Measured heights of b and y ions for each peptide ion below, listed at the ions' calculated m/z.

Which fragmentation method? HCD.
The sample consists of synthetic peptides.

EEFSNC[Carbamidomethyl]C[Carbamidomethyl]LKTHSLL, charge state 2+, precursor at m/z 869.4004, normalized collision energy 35
132.102, 66 (y1)
259.092, 999 (b2)
406.161, 68 (b3)
469.277, 257 (y4)
493.193, 79 (b4)
570.325, 96 (y5)
607.236, 60 (b5)
698.420, 220 (y6)
1332.640, 92 (y11)

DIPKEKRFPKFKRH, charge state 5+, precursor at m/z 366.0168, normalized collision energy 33
156.077, 999 (y1)
156.593, 13 (y2²⁺)
220.640, 24 (y3²⁺)
229.118, 89 (b2)
294.174, 270 (y4²⁺)
312.178, 155 (y2)
356.205, 20 (b6²⁺)
372.558, 22 (y8³⁺)
406.748, 95 (y6²⁺)
415.256, 311 (y9³⁺)
440.273, 420 (y3)
458.270, 445 (y10³⁺)
480.282, 80 (y7²⁺)
500.969, 960 (y11³⁺)
533.319, 185 (y12³⁺)
558.333, 35 (y8²⁺)
587.341, 460 (y4)
622.380, 300 (y9²⁺)
686.902, 411 (y10²⁺)
715.436, 43 (y5)
750.949, 52 (y11²⁺)
812.489, 45 (y6)

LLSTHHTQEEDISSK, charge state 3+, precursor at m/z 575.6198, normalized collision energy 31
147.113, 59 (y1)
161.092, 23 (y3²⁺)
227.175, 190 (b2)
234.145, 74 (y2)
314.207, 17 (b3)
321.177, 103 (y3)
434.261, 106 (y4)
518.743, 16 (y9²⁺)
524.265, 24 (b9²⁺)
549.288, 14 (y5)
587.273, 66 (y10²⁺)
646.299, 75 (b11²⁺)
655.802, 139 (y11²⁺)
678.330, 32 (y6)
706.326, 89 (y12²⁺)
749.842, 999 (y13²⁺)
806.384, 258 (y14²⁺)
807.373, 147 (y7)
935.432, 22 (y8)
1036.479, 79 (y9)
1173.538, 55 (y10)

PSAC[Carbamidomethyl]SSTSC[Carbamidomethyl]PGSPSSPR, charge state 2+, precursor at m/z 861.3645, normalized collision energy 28
185.092, 56 (b2)
256.129, 85 (b3)
272.172, 135 (y2)
359.204, 83 (y3)
416.160, 161 (b4)
503.192, 83 (b5)
543.289, 656 (y5)
590.224, 32 (b6)
630.321, 86 (y6)
687.342, 36 (y7)
691.272, 28 (b7)
733.804, 59 (y14²⁺)
769.322, 66 (y15²⁺)
778.304, 69 (b8)
784.395, 999 (y8)
812.838, 43 (y16²⁺)
938.334, 195 (b9)
944.425, 310 (y9)
1031.458, 255 (y10)
1092.408, 27 (b11)
1132.505, 230 (y11)
1179.441, 192 (b12)
1219.537, 217 (y12)
1306.569, 238 (y13)
1363.525, 45 (b14)
1466.600, 133 (y14)
1537.637, 63 (y15)
1624.669, 48 (y16)

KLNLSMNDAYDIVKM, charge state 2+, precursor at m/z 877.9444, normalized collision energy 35
150.058, 18 (y1)
242.186, 90 (b2)
278.153, 999 (y2)
356.229, 112 (b3)
377.222, 175 (y3)
401.218, 5 (b7²⁺)
458.731, 68 (b8²⁺)
469.313, 153 (b4)
490.306, 61 (y4)
494.250, 30 (b9²⁺)
556.345, 65 (b5)
575.782, 9 (b10²⁺)
605.333, 56 (y5)
633.295, 42 (b11²⁺)
687.386, 74 (b6)
689.837, 6 (b12²⁺)
768.396, 25 (y6)
801.429, 41 (b7)
803.419, 11 (b14²⁺)
839.433, 34 (y7)
916.456, 121 (b8)
954.460, 19 (y8)
987.493, 134 (b9)
1068.503, 26 (y9)
1150.556, 34 (b10)
1199.543, 22 (y10)
1265.583, 215 (b11)
1286.576, 39 (y11)
1378.667, 25 (b12)

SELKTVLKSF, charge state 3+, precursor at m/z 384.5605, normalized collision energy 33
166.086, 978 (y1)
217.082, 999 (b2)
253.118, 526 (y2)
381.213, 907 (y3)
411.758, 401 (y7²⁺)
494.297, 636 (y4)
559.309, 242 (b5)
593.366, 165 (y5)
694.413, 335 (y6)

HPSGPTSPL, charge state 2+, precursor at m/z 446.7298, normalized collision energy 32
132.102, 21 (y1)
229.155, 999 (y2)
235.119, 391 (b2)
238.616, 3 (b5²⁺)
316.187, 48 (y3)
322.151, 12 (b3)
379.172, 61 (b4)
476.225, 4 (b5)
577.273, 39 (b6)
664.305, 178 (b7)